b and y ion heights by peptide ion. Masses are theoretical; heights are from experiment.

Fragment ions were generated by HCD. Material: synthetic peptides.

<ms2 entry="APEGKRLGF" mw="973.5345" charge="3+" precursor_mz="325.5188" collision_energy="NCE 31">
<mass>806.452 677.409 620.388 492.293 339.208 223.108 169.097 166.086</mass>
<relInt>865 999 83 184 139 80 46 292</relInt>
<assignment>"y(7)" "y(6)" "y(5)" "y(4)" "y(6)++" "y(2)" "b(2)" "y(1)"</assignment>
</ms2>

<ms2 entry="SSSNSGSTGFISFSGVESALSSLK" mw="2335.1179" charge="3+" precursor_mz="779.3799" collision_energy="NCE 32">
<mass>1311.679 1224.647 1077.579 990.547 933.525 912.369 834.457 705.414 618.382 547.345 434.261 376.146 347.229 260.197 175.071 147.113</mass>
<relInt>244 162 664 680 243 67 999 547 183 237 365 48 121 58 61 201</relInt>
<assignment>"y(13)" "y(12)" "y(11)" "y(10)" "y(9)" "b(10)" "y(8)" "y(7)" "y(6)" "y(5)" "y(4)" "b(4)" "y(3)" "y(2)" "b(2)" "y(1)"</assignment>
</ms2>

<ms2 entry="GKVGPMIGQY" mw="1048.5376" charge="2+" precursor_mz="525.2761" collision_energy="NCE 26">
<mass>868.471 864.428 765.360 740.412 708.339 683.391 611.286 570.307 480.245 439.266 434.739 370.710 367.161 342.214 310.140 285.192 186.124 182.081</mass>
<relInt>777 232 147 248 236 999 22 297 100 17 71 16 204 195 84 192 440 817</relInt>
<assignment>"b(9)" "y(8)" "y(7)" "b(8)" "y(6)" "b(7)" "y(5)" "b(6)" "y(4)" "b(5)" "b(9)++" "b(8)++" "y(3)" "b(4)" "y(2)" "b(3)" "b(2)" "y(1)"</assignment>
</ms2>

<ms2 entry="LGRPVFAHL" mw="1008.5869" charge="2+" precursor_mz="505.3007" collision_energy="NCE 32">
<mass>878.500 741.441 683.388 670.404 523.335 448.759 439.753 327.214 269.161 132.102</mass>
<relInt>57 999 40 174 45 202 122 82 305 125</relInt>
<assignment>"b(8)" "b(7)" "y(6)" "b(6)" "b(5)" "y(8)++" "b(8)++" "b(3)" "y(2)" "y(1)"</assignment>
</ms2>